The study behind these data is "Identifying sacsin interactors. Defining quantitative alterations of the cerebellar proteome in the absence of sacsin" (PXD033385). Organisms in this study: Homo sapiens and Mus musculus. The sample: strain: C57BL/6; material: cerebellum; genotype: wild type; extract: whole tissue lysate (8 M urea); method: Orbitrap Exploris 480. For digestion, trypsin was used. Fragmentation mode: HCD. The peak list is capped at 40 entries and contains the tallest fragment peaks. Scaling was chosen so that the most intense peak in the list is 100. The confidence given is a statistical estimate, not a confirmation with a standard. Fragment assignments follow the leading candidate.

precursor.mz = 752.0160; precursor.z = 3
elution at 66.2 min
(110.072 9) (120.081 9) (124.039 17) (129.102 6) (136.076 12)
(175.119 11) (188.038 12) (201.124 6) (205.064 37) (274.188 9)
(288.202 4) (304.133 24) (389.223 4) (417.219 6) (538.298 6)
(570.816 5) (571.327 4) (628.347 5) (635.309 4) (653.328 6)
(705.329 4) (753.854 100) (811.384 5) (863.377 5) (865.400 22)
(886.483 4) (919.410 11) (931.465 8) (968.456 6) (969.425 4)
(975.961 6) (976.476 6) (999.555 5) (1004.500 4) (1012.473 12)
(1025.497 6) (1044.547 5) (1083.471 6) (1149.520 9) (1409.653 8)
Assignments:
  175.119 y1 +R
  538.298 y4 +LSY
  653.328 y5 +D
  865.400 y7 +PD
  1012.473 y8 +F
  1149.520 y9 +H
  1409.653 y11 +PY
  705.329 y11++
  753.854 y12++ +P
  919.410 y15++ +LCD
  975.961 y16++ +L
  1025.497 y17++ +V
  205.064 b2 +GM(ox)
  304.133 b3 +V
  417.219 b4 +L
  635.309 y5-H2O
  389.223 a4
  201.124 LS internal
  110.072 immonium H
  120.081 immonium F
  136.076 immonium Y
Best match: GM(ox)VLLCDPPYHFPDDLSYR (firm)
Modified residues: oxidation on M2 | Formula: C102H148N24O30S2 | Calculated monoisotopic mass: 2253.0235 Da | Mass error: +1.2 ppm | Matched intensity: 72% | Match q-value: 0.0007 | Stretches of unproven order: G1-M2, L5-D7, P9-Y10, P13-D14, L16-Y18